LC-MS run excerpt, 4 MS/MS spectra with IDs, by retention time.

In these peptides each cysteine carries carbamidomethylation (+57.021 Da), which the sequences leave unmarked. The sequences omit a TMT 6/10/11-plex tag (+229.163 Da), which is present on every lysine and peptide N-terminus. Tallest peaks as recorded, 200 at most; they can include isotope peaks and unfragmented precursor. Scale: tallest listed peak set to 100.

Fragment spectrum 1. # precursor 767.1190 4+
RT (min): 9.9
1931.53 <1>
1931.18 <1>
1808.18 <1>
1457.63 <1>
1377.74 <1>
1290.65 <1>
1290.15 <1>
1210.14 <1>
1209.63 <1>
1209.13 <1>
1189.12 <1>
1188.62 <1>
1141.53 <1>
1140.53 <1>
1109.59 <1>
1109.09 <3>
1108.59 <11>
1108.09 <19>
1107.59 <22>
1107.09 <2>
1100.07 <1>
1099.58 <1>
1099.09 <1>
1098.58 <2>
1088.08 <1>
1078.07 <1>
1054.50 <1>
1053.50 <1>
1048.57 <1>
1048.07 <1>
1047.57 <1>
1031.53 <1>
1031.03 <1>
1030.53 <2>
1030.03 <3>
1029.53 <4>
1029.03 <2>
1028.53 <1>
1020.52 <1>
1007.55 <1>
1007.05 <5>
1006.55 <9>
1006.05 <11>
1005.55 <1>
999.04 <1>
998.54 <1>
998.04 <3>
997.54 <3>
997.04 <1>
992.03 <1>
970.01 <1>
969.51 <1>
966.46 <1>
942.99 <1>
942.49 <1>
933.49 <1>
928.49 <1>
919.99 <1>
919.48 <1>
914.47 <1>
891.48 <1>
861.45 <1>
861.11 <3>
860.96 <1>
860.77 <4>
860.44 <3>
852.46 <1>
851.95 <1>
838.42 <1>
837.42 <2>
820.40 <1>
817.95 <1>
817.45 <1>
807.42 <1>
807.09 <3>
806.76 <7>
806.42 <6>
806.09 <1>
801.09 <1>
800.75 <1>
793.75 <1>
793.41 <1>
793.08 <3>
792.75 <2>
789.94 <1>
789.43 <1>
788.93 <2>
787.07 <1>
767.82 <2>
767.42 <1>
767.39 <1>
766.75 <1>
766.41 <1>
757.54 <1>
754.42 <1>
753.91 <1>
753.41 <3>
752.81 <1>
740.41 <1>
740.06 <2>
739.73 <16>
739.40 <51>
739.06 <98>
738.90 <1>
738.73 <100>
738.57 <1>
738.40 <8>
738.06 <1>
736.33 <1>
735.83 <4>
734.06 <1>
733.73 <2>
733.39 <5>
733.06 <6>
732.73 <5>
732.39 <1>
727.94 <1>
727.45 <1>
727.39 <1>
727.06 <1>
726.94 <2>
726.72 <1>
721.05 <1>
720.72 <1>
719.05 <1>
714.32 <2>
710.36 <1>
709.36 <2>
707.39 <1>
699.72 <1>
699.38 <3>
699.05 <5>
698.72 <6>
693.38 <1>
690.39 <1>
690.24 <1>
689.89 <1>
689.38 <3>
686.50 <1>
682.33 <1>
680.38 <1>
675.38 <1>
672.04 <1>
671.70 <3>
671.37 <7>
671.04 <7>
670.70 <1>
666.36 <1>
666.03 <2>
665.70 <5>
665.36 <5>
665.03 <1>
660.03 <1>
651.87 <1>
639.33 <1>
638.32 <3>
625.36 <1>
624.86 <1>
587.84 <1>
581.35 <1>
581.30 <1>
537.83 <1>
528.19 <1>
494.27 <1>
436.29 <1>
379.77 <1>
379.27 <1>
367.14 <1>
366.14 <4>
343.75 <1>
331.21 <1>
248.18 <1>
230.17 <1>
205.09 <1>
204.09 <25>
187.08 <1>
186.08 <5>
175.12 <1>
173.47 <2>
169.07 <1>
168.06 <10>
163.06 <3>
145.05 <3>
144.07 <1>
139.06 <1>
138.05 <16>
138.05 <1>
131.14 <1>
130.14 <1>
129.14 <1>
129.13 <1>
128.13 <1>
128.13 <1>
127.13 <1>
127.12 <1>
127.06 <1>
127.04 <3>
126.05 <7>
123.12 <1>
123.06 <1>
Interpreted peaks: 127.12 is reporter ion, 127.13 is reporter ion, 128.13 is reporter ion, 128.13 is reporter ion, 129.13 is reporter ion, 129.14 is reporter ion, 130.14 is reporter ion, 131.14 is reporter ion, 138.05 is HexNAc fragment, 139.06 is HexNAc fragment iso1, 144.07 is HexNAc fragment, 168.06 is HexNAc-2H2O, 169.07 is HexNAc-2H2O iso1, 186.08 is HexNAc-H2O, 187.08 is HexNAc-H2O iso1, 204.09 is HexNAc, 205.09 is HexNAc iso1, 230.17 is tag ion, 366.14 is HexHexNAc, 367.14 is HexHexNAc iso1, 638.32 is y6, 639.33 is y6 iso1, 671.04 is Y0+++, 671.37 is Y0+++ iso1, 671.70 is Y0+++ iso2, 672.04 is Y0+++ iso3, 709.36 is y7, 710.36 is y7 iso1, 738.73 is Y1+++, 739.06 is Y1+++ iso1, 739.40 is Y1+++ iso2, 739.73 is Y1+++ iso3, 806.42 is Y2+++, 806.76 is Y2+++ iso1, 807.09 is Y2+++ iso2, 807.42 is Y2+++ iso3, 837.42 is y8, 838.42 is y8 iso1, 860.44 is Y3+++, 860.77 is Y3+++ iso1, 861.11 is Y3+++ iso2, 861.45 is Y3+++ iso3, 1006.05 is Y0++, 1006.55 is Y0++ iso1, 1007.05 is Y0++ iso2, 1007.55 is Y0++ iso3, 1107.59 is Y1++, 1108.09 is Y1++ iso1, 1108.59 is Y1++ iso2, 1109.09 is Y1++ iso3, 1140.53 is y11, 1141.53 is y11 iso1, 1290.15 is Y3++, 1290.65 is Y3++ iso1
Peptide call: KVAN[Glycan:HexNAc2Hex4]SSEQAGSYVGR
Conf.: 90%

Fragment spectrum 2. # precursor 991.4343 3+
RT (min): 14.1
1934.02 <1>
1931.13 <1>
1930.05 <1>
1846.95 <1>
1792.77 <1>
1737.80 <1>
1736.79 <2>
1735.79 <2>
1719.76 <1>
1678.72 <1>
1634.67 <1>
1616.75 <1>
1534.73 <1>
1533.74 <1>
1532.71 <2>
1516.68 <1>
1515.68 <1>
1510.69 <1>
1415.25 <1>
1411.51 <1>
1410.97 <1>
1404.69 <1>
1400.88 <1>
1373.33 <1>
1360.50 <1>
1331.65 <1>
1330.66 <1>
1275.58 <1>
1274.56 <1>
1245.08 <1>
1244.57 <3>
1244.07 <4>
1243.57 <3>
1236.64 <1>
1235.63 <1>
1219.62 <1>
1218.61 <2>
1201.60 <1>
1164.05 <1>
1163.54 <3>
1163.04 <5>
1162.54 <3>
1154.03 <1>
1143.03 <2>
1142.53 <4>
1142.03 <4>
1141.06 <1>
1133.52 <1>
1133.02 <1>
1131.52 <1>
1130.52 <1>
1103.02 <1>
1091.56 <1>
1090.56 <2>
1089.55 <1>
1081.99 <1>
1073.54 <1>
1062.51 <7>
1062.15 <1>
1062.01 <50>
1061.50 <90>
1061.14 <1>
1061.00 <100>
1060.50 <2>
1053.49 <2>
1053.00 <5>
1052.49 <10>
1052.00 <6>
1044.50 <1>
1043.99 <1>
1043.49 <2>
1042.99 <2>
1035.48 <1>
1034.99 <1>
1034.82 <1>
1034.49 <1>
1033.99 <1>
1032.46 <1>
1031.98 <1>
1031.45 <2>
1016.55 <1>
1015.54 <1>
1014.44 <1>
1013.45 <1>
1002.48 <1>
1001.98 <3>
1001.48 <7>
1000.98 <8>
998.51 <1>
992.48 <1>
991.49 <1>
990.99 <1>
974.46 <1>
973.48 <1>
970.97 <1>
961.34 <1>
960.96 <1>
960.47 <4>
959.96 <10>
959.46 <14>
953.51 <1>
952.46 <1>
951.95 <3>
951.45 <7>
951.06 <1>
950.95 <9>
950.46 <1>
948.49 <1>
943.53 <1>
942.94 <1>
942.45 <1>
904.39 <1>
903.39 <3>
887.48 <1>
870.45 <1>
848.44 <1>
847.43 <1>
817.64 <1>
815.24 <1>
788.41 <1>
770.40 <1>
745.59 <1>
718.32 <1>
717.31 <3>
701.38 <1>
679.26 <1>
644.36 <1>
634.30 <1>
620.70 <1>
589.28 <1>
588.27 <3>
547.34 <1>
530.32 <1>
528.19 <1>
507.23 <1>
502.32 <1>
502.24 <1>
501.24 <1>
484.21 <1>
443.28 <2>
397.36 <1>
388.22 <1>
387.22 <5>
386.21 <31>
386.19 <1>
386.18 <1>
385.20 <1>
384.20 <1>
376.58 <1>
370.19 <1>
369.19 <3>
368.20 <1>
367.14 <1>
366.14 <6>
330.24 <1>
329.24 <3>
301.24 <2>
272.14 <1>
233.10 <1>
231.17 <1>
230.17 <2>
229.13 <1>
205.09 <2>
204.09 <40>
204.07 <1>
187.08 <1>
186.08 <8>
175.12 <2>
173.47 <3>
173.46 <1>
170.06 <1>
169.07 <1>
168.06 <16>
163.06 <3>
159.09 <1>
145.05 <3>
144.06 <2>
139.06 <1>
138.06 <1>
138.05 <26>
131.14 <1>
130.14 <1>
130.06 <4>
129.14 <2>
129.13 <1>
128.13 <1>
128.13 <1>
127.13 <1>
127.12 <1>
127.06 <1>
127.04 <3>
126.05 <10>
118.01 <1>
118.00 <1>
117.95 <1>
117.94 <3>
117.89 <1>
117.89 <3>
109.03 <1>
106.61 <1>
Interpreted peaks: 127.12 is reporter ion, 127.13 is reporter ion, 128.13 is reporter ion, 128.13 is reporter ion, 129.13 is reporter ion, 129.14 is reporter ion, 130.14 is reporter ion, 131.14 is reporter ion, 138.05 is HexNAc fragment, 139.06 is HexNAc fragment iso1, 144.06 is HexNAc fragment, 168.06 is HexNAc-2H2O, 169.07 is HexNAc-2H2O iso1, 175.12 is y1, 186.08 is HexNAc-H2O, 187.08 is HexNAc-H2O iso1, 204.09 is HexNAc, 205.09 is HexNAc iso1, 230.17 is tag ion, 231.17 is tag ion iso1, 301.24 is a1, 329.24 is b1, 330.24 is b1 iso1, 366.14 is HexHexNAc, 367.14 is HexHexNAc iso1, 368.20 is y3-H2O, 369.19 is y3-NH3, 370.19 is y3-NH3 iso1, 386.21 is y3, 387.22 is y3 iso1, 388.22 is y3 iso2, 443.28 is b2, 501.24 is internal-SVQW, 502.24 is internal-SVQW iso1, 588.27 is y5, 589.28 is y5 iso1, 717.31 is y6, 718.32 is y6 iso1, 887.48 is b7, 903.39 is y7, 904.39 is y7 iso1, 959.46 is Y0++, 959.96 is Y0++ iso1, 960.47 is Y0++ iso2, 960.96 is Y0++ iso3, 1015.54 is b8, 1016.55 is b8 iso1, 1031.45 is y8, 1032.46 is y8 iso1, 1061.00 is Y1++, 1061.50 is Y1++ iso1, 1062.01 is Y1++ iso2, 1062.51 is Y1++ iso3, 1162.54 is Y2++, 1163.04 is Y2++ iso1, 1163.54 is Y2++ iso2, 1164.05 is Y2++ iso3, 1243.57 is Y3++, 1244.07 is Y3++ iso1, 1244.57 is Y3++ iso2, 1245.08 is Y3++ iso3, 1274.56 is y11, 1515.68 is b12-NH3, 1516.68 is b12-NH3 iso1, 1532.71 is b12
Peptide call: VNSN[Glycan:HexNAc2Hex4]GSVQWESDPNR
Conf.: 90%

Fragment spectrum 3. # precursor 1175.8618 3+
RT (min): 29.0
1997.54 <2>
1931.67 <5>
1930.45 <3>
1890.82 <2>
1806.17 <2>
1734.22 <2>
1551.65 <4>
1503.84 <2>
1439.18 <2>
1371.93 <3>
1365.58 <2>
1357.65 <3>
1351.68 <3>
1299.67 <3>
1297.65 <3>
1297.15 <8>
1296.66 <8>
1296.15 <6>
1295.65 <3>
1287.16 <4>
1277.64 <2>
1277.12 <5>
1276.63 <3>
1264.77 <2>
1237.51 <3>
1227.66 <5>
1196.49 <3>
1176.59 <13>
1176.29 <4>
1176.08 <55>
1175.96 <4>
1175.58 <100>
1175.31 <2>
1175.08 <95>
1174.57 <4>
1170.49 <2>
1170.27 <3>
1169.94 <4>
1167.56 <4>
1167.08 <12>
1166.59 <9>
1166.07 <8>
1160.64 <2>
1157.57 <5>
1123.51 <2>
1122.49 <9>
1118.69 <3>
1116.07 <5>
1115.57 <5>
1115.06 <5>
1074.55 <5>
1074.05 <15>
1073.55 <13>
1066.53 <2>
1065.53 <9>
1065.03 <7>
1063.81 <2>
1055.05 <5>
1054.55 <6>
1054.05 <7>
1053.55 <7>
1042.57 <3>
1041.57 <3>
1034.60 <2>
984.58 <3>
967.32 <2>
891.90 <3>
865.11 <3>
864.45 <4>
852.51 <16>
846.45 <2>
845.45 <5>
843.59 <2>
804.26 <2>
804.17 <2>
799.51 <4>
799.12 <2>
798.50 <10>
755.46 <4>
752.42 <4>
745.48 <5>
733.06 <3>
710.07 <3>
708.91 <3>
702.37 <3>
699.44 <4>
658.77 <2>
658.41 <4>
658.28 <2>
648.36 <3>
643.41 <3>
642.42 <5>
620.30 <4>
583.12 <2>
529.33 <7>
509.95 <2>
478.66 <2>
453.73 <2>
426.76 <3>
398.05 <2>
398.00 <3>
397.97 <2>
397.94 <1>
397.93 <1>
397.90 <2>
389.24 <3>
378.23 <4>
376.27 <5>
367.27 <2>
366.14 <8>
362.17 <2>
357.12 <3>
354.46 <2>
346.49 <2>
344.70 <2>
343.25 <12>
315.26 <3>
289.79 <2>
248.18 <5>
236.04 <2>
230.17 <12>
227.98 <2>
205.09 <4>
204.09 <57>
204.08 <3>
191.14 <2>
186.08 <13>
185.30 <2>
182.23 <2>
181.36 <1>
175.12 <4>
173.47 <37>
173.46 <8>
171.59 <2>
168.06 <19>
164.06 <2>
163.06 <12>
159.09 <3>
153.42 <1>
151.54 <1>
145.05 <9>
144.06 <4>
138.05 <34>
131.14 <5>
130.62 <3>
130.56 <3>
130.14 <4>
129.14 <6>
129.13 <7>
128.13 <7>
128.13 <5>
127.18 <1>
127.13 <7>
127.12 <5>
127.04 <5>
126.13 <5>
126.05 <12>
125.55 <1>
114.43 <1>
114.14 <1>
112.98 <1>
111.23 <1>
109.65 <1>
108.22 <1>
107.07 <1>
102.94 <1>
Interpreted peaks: 126.13 is reporter ion, 127.12 is reporter ion, 127.13 is reporter ion, 128.13 is reporter ion, 128.13 is reporter ion, 129.13 is reporter ion, 129.14 is reporter ion, 130.14 is reporter ion, 131.14 is reporter ion, 138.05 is HexNAc fragment, 144.06 is HexNAc fragment, 159.09 is W immonium, 168.06 is HexNAc-2H2O, 175.12 is y1, 186.08 is HexNAc-H2O, 204.09 is HexNAc, 205.09 is HexNAc iso1, 230.17 is tag ion, 315.26 is a1, 343.25 is b1, 366.14 is HexHexNAc, 529.33 is b2, 620.30 is y5, 642.42 is b3, 643.41 is b3 iso1, 699.44 is b4, 798.50 is b5, 799.51 is b5 iso1, 984.58 is b6, 1073.55 is Y0++, 1074.05 is Y0++ iso1, 1074.55 is Y0++ iso2, 1227.66 is b8, 1276.63 is Y2++, 1277.12 is Y2++ iso1, 1357.65 is Y3++
Peptide call: IWLGVWQDNN[Glycan:HexNAc2Hex6]ATTNER at M+1
Conf.: 90%

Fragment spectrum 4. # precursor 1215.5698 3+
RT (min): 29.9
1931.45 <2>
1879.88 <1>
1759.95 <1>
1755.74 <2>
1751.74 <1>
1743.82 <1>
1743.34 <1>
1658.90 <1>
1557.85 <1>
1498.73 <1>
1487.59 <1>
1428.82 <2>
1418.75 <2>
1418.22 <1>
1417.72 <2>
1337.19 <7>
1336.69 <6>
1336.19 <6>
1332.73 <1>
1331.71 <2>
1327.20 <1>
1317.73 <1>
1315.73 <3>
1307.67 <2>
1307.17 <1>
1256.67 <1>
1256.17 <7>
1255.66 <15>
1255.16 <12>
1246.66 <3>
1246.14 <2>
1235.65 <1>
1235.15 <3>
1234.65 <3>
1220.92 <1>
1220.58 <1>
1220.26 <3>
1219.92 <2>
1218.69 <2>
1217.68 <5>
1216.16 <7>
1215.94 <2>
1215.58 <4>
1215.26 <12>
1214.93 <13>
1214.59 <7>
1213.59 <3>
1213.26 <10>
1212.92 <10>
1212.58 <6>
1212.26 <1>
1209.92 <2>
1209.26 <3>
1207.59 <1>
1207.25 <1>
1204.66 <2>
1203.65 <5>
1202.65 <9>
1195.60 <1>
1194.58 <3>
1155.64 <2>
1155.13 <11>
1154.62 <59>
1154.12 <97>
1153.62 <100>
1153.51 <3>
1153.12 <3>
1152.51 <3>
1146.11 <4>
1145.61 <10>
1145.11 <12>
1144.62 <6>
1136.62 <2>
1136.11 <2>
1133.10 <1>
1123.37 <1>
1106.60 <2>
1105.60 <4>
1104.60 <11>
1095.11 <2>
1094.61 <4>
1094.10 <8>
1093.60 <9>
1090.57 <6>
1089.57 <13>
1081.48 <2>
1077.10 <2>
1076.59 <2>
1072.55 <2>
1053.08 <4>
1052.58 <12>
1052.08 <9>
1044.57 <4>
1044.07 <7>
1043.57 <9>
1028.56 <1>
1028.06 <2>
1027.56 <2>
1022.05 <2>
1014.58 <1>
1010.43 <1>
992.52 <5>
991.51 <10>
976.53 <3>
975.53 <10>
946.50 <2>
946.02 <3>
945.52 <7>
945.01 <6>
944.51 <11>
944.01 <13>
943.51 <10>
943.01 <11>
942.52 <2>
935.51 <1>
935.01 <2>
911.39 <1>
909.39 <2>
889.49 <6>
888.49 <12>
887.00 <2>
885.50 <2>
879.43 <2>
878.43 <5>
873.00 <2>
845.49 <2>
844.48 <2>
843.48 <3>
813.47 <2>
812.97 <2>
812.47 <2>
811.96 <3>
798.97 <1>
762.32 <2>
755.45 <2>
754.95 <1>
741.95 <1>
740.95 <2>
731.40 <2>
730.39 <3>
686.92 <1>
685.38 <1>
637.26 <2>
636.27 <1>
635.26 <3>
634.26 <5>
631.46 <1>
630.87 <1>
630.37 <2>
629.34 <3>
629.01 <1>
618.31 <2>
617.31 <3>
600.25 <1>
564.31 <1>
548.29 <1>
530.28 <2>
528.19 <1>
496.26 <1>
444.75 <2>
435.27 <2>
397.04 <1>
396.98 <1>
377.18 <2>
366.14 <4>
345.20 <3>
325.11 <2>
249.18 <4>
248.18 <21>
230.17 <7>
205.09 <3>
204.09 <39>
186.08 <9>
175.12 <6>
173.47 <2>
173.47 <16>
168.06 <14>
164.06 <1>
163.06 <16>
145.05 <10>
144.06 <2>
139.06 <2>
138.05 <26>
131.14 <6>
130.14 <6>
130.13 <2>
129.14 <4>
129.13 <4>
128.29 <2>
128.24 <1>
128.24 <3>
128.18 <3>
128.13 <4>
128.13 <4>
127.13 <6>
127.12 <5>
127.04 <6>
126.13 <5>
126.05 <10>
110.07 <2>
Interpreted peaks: 126.13 is reporter ion, 127.12 is reporter ion, 127.13 is reporter ion, 128.13 is reporter ion, 128.13 is reporter ion, 129.13 is reporter ion, 129.14 is reporter ion, 130.13 is reporter ion, 130.14 is reporter ion, 131.14 is reporter ion, 138.05 is HexNAc fragment, 139.06 is HexNAc fragment iso1, 144.06 is HexNAc fragment, 168.06 is HexNAc-2H2O, 175.12 is y1, 186.08 is HexNAc-H2O, 204.09 is HexNAc, 205.09 is HexNAc iso1, 230.17 is tag ion, 366.14 is HexHexNAc, 435.27 is y3, 444.75 is y7++, 564.31 is y4, 888.49 is y7, 889.49 is y7 iso1, 975.53 is y8, 976.53 is y8 iso1, 1052.08 is Y0++, 1052.58 is Y0++ iso1, 1053.08 is Y0++ iso2, 1089.57 is y9, 1090.57 is y9 iso1, 1153.62 is Y1++, 1154.12 is Y1++ iso1, 1154.62 is Y1++ iso2, 1155.13 is Y1++ iso3, 1202.65 is y10, 1203.65 is y10 iso1, 1204.66 is y10 iso2, 1255.16 is Y2++, 1255.66 is Y2++ iso1, 1256.17 is Y2++ iso2, 1256.67 is Y2++ iso3, 1315.73 is y11, 1336.19 is Y3++, 1336.69 is Y3++ iso1, 1337.19 is Y3++ iso2, 1428.82 is y12
Peptide call: N[Glycan:HexNAc2Hex7]TTELILNSPNIEIFR at M+1
Conf.: 90%

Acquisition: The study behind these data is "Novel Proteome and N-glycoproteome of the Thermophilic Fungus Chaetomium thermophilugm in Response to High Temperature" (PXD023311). The analysed material came from Thermochaetoides thermophila. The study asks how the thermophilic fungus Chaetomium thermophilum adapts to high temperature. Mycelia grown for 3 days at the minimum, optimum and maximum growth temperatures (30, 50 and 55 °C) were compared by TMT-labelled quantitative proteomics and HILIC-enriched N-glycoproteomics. Sample conditions: strain: CGMCC 3.17990; material: mycelium; medium: CCM medium; time: 3 days growth; temperature: 30, 50 and 55 °C mixed in one TMT set; fraction: 10. Digestion: trypsin. Mass spectrometer: Q Exactive Plus. Fragmentation method: HCD.